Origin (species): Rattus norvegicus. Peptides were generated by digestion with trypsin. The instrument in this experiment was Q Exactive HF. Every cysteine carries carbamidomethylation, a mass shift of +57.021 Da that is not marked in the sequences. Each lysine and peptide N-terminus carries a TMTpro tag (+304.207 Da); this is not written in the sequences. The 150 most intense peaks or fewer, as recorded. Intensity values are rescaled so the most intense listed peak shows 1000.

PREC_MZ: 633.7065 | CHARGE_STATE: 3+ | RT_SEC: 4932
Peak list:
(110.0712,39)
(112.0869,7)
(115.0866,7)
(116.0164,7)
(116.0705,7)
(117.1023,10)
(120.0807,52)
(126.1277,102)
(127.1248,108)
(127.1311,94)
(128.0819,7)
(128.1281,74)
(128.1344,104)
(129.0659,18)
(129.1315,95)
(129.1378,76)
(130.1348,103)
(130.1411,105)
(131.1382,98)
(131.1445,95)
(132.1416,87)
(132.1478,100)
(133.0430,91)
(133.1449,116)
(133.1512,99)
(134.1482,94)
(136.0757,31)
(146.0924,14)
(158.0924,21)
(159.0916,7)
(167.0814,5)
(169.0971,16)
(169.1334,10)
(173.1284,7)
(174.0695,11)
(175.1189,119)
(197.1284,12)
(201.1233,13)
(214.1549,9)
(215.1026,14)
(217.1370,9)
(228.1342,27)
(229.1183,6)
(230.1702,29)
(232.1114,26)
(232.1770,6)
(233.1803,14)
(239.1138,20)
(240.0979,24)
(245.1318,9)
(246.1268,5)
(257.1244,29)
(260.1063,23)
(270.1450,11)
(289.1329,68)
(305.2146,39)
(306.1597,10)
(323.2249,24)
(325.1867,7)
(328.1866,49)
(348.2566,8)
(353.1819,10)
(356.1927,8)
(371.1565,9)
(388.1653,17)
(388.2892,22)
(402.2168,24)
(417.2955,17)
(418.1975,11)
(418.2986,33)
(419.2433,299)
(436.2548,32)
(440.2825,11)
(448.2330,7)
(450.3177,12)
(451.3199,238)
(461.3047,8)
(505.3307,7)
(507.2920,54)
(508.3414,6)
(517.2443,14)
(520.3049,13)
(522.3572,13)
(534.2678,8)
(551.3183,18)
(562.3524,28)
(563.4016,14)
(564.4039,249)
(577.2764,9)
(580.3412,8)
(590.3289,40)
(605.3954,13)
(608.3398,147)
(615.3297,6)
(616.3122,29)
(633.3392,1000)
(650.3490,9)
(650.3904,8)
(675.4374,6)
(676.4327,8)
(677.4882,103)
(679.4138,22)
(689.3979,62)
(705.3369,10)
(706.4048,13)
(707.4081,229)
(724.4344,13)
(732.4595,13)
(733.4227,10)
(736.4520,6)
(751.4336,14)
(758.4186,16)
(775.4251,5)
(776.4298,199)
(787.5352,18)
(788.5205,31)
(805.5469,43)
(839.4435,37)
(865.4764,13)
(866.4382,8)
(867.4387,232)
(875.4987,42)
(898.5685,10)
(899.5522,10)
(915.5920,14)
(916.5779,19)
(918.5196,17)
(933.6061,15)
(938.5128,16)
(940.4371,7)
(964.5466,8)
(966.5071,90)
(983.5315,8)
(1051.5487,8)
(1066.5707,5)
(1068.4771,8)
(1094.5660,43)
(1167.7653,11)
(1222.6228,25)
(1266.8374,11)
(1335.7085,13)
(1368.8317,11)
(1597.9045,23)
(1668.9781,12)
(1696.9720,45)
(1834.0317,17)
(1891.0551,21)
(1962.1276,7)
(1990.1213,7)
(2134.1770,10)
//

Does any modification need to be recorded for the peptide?
No, none to report.

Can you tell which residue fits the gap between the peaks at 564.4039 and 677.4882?
Measured gap 113.0843 versus residue mass 113.0841: a match to leucine or isoleucine (L/I).

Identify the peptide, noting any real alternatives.
MATVCVQQLLK, confident

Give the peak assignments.
564.4039 = y(2), 451.3199 = y(1), 867.4387 = b(5), 707.4081 = b(4), 608.3398 = b(3), 133.1449 = reporter ion, 127.1248 = reporter ion, 130.1411 = reporter ion, 128.1344 = reporter ion, 677.4882 = y(3), 130.1348 = reporter ion, 126.1277 = reporter ion, 132.1478 = reporter ion, 133.1512 = reporter ion, 131.1382 = reporter ion, 131.1445 = reporter ion, 129.1315 = reporter ion, 127.1311 = reporter ion, 134.1482 = reporter ion, 133.0430 = immonium C(cam), 966.5071 = b(6), 132.1416 = reporter ion, 129.1378 = reporter ion, 128.1281 = reporter ion, 689.3979 = b(4)-18, 507.2920 = b(2), 805.5469 = y(4), 1094.5660 = b(7), 590.3289 = b(3)-18, 305.2146 = tag ion, 839.4435 = a(5), 436.2548 = b(1), 788.5205 = y(4)-17, 257.1244 = int. QQ, 228.1342 = int. VQ, 232.1114 = int. VC-28, 1222.6228 = b(8), 260.1063 = int. VC, 679.4138 = a(4), 916.5779 = y(5)-17, 787.5352 = y(4)-18, 388.1653 = int. CVQ, 938.5128 = a(6), 933.6061 = y(5), 201.1233 = int. TV, 1335.7085 = b(9), 356.1927 = int. VQQ, 580.3412 = a(3), 173.1284 = int. TV-28, 1066.5707 = a(7)

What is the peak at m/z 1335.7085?
The annotation at m/z 1335.7085 is b(9), which stands for the first 9 residues (MATVCVQQL), charge 1+.

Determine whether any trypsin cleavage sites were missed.
No.

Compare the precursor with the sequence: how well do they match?
Calculated m/z: 633.7066; error: -0.1 ppm.

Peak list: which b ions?
b1, b2, b3, b4, b5, b6, b7, b8 and b9.